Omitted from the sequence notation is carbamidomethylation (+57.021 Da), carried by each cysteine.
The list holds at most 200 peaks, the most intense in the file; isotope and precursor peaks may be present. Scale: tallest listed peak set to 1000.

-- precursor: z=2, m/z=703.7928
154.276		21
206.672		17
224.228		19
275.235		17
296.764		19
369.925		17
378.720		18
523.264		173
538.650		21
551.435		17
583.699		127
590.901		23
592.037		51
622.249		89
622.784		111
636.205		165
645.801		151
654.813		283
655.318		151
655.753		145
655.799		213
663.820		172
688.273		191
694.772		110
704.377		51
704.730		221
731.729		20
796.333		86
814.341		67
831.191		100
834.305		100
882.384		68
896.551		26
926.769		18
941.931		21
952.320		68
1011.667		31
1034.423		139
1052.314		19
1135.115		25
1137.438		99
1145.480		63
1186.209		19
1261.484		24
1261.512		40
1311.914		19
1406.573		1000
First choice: (ac)-MRDAGDPS(ph)PPNK, 90%
Molecular formula: C54H88N17O23PS | Calculated mass: 1405.5697 Da | Mass error: +0.9 ppm | Neutral mass: 1405.571 Da
Identified fragments:
y5: 622.249
b6: 688.273
b8: 952.320
p-H3PO4(2+): 654.813
p: 1406.573
p-H3PO4(2+) iso1: 655.318

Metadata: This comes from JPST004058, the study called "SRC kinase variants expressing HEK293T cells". Sample: Homo sapiens. Sample conditions: strain: HEK293T; material: cell lysate; extract: TiO2 phosphopeptide enrichment. Peptides were generated by digestion with trypsin.